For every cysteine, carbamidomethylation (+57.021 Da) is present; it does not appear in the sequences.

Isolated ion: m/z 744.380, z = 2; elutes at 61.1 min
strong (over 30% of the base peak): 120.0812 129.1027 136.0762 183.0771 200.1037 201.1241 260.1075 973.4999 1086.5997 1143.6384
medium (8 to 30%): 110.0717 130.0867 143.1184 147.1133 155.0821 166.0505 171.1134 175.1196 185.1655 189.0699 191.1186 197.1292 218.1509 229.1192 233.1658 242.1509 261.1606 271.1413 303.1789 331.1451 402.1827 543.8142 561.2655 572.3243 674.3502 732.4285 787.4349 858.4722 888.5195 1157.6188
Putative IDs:
- MGAAAIDALLEEQR [0.99]
Mods: none
Calculated mass: 1486.7450 Da
Bond coverage: 11 of 13
Order not fixed by the main ion series: M1-G2
Peak identities:
y1: 175.1196
b2: 189.0699
GAA internal: 200.1037
b3: 260.1075
GAAA internal: 271.1413
y2: 303.1789
b4: 331.1451
b5: 402.1827
y4: 561.2655
y5: 674.3502
y6: 787.4349
y7: 858.4722
y8: 973.4999
y10: 1157.6188

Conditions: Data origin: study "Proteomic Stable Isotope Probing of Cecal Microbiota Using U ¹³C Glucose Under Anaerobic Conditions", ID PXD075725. Experimental condition: organism: mouse cecal microbiota; treatment: 100% U-13C glucose labelling; medium: deoxygenated M9 medium with 0.3 g/L sodium thioglycolate; setting: anaerobic incubation. Digest: trypsin. Tandem mass spectra were obtained on Orbitrap Fusion Lumos by means of HCD fragmentation.